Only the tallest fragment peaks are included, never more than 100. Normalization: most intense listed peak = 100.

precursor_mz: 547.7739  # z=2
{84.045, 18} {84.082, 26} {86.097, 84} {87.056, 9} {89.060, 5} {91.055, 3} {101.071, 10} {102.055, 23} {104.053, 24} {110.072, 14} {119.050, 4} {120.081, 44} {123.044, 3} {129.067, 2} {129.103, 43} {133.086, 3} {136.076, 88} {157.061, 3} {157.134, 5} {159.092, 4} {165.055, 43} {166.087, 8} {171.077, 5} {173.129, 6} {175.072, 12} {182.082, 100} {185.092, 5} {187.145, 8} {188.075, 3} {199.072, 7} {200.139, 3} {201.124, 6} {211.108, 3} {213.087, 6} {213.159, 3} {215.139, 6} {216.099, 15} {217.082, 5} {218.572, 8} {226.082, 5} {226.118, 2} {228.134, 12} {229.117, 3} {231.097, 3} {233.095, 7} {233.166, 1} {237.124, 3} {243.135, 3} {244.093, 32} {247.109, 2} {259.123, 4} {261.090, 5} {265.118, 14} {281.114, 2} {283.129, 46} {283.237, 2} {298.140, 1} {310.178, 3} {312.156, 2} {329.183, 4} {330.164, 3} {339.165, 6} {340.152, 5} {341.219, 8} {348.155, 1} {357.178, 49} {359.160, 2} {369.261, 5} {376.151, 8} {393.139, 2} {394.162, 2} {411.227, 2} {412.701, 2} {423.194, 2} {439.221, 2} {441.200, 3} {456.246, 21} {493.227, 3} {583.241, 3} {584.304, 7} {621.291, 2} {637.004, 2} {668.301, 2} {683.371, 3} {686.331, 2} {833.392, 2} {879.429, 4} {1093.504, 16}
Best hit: NELVQVETY, high, 99%
PTMs: none
Molecular formula: C48H75N11O18
Mass error: +3.7 ppm
Explained intensity: 62%
Bonds covered: 7 of 8
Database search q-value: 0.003
Measured neutral mass: 1093.533 Da
Peak annotations:
  182.082 y1
  136.076 imm(Y)
  86.097 imm(L/I)
  357.178 b3
  283.129 y2
  244.093 b2
  102.055 imm(E)
  456.246 b4
  84.045 imm(E-H2O)
  216.099 a2
  265.118 y2-H2O
  228.134 VQ internal
  101.071 imm(Q)
  87.056 a1
  341.219 LVQ internal
  584.304 b5
  215.139 EL-CO internal
  213.087 ET-H2O internal
  201.124 VE-CO internal
  339.165 b3-H2O
  226.082 b2-H2O
  340.152 b3-NH3
  329.183 a3
  330.164 VET internal
  493.227 y4-H2O
  213.159 LV internal
  200.139 VQ-CO internal
  229.117 VE internal
  231.097 ET internal
  683.371 b6
  211.108 VE-H2O internal
  243.135 EL internal
  621.291 y5-H2O
  439.221 b4-NH3
  312.156 VET-H2O internal
  394.162 y3-H2O

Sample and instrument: Organism of origin: Homo sapiens. Conditions of this sample: extract: MHC class I immunoprecipitated peptides. No digest: the peptides were measured without adding a protease. Mass spectrometer used: orbitrap.